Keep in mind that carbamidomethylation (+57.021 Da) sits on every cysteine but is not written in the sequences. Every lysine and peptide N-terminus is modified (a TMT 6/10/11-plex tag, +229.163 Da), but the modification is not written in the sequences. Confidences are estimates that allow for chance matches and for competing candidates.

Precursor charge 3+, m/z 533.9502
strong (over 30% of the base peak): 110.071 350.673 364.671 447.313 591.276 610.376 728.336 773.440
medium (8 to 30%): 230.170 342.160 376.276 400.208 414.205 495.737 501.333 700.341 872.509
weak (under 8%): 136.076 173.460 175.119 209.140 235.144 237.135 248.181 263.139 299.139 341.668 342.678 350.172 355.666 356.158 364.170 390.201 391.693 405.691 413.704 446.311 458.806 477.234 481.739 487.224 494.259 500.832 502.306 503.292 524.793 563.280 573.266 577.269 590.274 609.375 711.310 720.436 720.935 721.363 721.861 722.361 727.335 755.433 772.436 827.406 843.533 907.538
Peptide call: CSNHVYYAK
Confidence: 99%
Other contenders: nothing close
Chemical formula: C66[13C]8H112N16[15N]2O19S | Theoretical neutral mass: 1598.8281 Da | Precursor mass error: +0.4 ppm | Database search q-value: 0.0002 | Protein: Acrosin-binding protein (ACRBP, Q8NEB7) | Residues: 111-119 | Precursor neutral mass: 1598.829 Da
Peak annotations:
773.440 y4+
364.671 b4++
591.276 b3+
610.376 y3+
110.071 immonium H
728.336 b4+
447.313 y2+
414.205 b5++
376.276 y1+
872.509 y5+
230.170 cleaved tag
495.737 b6++
700.341 a4+
711.310 b4-NH3+
136.076 immonium Y
356.158 b4-NH3++
563.280 a3+
235.144 int(VY-CO)
405.691 b5-NH3++
477.234 b2+
827.406 b5+
390.201 b1+
355.666 b4-H2O++
573.266 b3-H2O+
577.269 b7++
263.139 int(VY)
209.140 int(HV-CO)
237.135 int(HV)
487.224 b6-NH3++
755.433 y4-H2O+

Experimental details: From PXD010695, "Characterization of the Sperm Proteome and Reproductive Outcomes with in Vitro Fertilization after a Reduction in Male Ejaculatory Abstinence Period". The sample is from Homo sapiens. Sperm proteins digested with trypsin; label-free LC-MS/MS proteomics and analysis of lysine modifications (trimethyl, butyryl, propionyl, malonyl). Sample conditions: material: sperm from semen; clinical group: normal. The protease here was trypsin. The peptide ions were fragmented by HCD; the mass spectrometer was Orbitrap Fusion.